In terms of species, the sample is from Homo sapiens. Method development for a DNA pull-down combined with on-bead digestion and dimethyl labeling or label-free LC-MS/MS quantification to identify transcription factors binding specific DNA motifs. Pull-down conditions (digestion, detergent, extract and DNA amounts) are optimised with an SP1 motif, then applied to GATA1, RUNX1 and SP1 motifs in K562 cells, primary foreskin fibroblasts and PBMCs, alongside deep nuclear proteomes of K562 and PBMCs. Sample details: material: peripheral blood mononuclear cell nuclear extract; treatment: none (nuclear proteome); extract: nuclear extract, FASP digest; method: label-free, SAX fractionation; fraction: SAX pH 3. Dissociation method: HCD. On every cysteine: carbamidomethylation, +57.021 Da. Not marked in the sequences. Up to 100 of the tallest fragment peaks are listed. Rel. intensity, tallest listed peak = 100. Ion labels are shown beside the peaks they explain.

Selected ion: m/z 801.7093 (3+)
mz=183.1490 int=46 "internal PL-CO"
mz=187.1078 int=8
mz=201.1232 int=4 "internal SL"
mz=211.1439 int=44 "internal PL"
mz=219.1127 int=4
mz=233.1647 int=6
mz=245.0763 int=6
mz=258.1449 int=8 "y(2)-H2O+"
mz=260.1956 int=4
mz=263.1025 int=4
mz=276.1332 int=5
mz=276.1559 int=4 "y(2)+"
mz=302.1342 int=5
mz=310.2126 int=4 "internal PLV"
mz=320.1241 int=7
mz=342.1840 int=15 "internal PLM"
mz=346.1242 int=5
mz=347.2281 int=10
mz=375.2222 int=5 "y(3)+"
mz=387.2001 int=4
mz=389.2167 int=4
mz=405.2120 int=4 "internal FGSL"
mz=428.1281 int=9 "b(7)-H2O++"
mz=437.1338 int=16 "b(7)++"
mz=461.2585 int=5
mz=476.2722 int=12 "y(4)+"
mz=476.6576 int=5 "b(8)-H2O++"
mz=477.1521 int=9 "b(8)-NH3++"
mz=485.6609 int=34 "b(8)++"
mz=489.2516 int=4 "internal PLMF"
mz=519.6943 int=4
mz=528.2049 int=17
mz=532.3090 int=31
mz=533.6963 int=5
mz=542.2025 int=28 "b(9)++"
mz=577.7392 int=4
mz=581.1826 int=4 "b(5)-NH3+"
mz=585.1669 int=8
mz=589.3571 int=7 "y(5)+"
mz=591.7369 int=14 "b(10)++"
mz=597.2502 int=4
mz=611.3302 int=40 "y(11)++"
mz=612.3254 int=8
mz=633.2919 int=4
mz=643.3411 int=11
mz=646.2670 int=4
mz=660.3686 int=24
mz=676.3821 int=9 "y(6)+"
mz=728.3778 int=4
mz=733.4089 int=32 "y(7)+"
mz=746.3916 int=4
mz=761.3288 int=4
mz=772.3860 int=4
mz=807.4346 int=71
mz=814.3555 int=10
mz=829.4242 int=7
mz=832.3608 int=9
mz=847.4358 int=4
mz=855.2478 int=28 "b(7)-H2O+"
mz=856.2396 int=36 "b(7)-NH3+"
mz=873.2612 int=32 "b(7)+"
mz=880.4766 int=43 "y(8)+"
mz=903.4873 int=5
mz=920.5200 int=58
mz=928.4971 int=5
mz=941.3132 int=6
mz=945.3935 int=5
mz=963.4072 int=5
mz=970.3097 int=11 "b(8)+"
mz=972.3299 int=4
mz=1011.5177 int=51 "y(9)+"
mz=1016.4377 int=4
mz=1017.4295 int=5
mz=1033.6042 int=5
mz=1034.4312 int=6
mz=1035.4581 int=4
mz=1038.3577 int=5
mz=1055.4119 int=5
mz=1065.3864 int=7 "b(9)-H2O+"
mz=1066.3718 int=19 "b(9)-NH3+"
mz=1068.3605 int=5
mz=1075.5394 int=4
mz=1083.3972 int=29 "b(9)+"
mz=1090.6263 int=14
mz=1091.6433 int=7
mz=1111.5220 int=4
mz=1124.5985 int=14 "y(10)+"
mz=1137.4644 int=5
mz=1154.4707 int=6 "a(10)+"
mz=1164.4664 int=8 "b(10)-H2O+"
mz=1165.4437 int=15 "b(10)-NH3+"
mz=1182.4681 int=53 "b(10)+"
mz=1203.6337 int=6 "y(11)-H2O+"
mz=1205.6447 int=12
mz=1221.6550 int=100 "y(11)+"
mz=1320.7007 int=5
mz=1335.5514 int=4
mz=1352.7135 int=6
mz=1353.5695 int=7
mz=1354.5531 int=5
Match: QCHGDCDPLVPLMFGSLTVEK
Probability correct: 99%
Modifications: only the fixed ones
Calculated monoisotopic mass: 2402.1069 Da
Share of listed intensity explained: 61%
Observed mass: 2402.106 Da